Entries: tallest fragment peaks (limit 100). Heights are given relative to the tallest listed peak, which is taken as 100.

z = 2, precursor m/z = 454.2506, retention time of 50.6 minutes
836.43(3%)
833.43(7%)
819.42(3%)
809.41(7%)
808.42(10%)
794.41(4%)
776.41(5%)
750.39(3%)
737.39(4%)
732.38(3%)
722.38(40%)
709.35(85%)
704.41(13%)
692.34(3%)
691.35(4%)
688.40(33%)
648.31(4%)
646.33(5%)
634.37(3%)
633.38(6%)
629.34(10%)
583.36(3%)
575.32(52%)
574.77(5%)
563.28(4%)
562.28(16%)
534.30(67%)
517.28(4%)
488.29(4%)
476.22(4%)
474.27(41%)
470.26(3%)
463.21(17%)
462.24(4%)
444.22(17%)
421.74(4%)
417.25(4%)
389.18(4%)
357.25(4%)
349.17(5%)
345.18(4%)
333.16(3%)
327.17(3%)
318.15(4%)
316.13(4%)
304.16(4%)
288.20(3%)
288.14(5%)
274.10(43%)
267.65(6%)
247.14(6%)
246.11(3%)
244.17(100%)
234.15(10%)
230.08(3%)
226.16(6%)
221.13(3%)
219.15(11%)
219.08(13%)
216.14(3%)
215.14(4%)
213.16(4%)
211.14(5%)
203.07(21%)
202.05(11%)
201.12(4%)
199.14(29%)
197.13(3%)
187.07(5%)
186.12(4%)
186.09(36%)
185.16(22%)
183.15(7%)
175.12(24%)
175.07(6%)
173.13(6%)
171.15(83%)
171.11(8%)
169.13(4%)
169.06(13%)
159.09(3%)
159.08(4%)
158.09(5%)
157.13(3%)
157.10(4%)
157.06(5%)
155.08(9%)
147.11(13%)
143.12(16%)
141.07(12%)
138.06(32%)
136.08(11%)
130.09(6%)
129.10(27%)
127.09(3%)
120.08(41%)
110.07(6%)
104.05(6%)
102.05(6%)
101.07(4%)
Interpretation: VVFVNDSK (good)
Modified residues: none; Explained intensity: 28%; Cleavages seen: 7 of 7; Neutral mass: 906.487 Da
Identified fragments: y6 (709.35) | a2 (171.15) | immonium F (120.08) | b2 (199.14) | y1-H2O (129.10) | y4 (463.21) | y5 (562.28) | y1 (147.11) | y7 (808.42) | y2 (234.15) | y1-NH3 (130.09) | y3 (349.17) | int FVND (476.22) | y6-H2O (691.35) | y2-H2O (216.14)

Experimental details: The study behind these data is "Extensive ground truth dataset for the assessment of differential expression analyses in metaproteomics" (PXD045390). The peptides result from digestion with trypsin. Mass spectrometer: Orbitrap Exploris 480. Fragmentation method: HCD.